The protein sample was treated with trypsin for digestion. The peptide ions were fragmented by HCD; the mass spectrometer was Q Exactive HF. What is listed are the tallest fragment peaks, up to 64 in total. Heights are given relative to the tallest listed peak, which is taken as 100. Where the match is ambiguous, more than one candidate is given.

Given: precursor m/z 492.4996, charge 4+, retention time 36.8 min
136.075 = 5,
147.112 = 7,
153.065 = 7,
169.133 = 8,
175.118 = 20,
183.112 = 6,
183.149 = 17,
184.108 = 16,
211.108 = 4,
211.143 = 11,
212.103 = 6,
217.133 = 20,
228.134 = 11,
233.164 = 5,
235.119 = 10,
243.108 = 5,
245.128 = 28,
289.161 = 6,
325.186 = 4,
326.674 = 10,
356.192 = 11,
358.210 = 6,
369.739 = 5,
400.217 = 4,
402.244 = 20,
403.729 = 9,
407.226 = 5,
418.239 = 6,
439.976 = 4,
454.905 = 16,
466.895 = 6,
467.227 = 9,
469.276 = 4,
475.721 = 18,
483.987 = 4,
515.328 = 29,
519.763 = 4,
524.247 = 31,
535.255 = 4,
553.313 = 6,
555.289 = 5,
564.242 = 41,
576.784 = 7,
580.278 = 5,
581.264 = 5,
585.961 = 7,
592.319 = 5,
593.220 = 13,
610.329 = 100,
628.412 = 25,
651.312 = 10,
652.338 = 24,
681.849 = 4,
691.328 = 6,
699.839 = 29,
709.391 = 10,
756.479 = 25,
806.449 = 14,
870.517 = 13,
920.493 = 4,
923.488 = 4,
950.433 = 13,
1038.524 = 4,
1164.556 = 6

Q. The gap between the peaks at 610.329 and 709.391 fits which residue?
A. The gap comes to 99.062. The residue that fits is valine (V), residue mass 99.068.

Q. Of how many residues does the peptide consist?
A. The peptide has 17 residues.

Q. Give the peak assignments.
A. 136.075 immonium Y, 175.118 y1, 184.108 a2, 212.103 b2, 358.210 internal PFI, 403.729 y7++, 466.895 y12+++, 467.227 y12+++ iso1, 524.247 b9++, 553.313 y4, 581.264 b10++, 585.961 y15+++, 592.319 y5-H2O, 610.329 y5, 651.312 y11++, 691.328 y12-NH3++, 699.839 y12++, 709.391 y6, 806.449 y7, 920.493 y8, 1164.556 y10

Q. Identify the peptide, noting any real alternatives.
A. NPPFIPHDENPVGSYKR
Posterior probability: 0.99
Other candidates: none in contention

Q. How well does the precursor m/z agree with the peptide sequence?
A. With a calculated m/z of 492.4997, the error comes to -0.2 ppm.

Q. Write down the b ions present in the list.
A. b2, b9 and b10.